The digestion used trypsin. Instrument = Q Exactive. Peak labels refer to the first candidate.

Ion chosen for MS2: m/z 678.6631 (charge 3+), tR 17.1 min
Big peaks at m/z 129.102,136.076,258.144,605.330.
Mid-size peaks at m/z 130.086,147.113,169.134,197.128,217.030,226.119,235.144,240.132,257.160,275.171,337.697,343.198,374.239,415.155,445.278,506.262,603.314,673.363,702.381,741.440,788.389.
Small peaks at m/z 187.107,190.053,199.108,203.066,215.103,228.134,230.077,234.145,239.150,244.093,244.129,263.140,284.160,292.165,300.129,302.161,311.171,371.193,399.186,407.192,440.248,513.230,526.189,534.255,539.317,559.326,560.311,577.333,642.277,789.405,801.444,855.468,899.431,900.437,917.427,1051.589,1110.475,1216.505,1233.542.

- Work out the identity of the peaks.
  y(1)-H2O (129.102), y(2)-NH3 (258.144), imm(Y) (136.076), b(5) (605.330), internal VP-CO (169.134), b(4) (506.262), a(2) (235.144), y(7) (788.389), y(2)-H2O (257.160), y(1) (147.113), y(2) (275.171), internal VP (197.128), y(6) (673.363), y(3) (374.239), internal KDV (343.198), y(1)-NH3 (130.086), y(4) (445.278), b(6) (702.381), internal DNNA (415.155), internal PVSD (399.186), internal PVS (284.160), y(5) (559.326), internal DN (230.077), internal KD (244.129), a(5) (577.333), y(8) (917.427), internal YK (292.165), internal VQ (228.134), internal NE (244.093), b(2) (263.140), b(7) (801.444), internal PVSDNE (642.277), y(11)-NH3 (1216.505), y(8)-H2O M+1 (900.437), internal VS (187.107), internal YKD (407.192), internal NNA (300.129), y(8)-H2O (899.431), internal SD (203.066), internal PVSDN (513.230), internal KDVP (440.248), internal DV (215.103), y(11) (1233.542)

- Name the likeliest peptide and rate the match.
  VYKDVPVSDNEDNNAVQK
How sure: confident, 99%
Could also be: -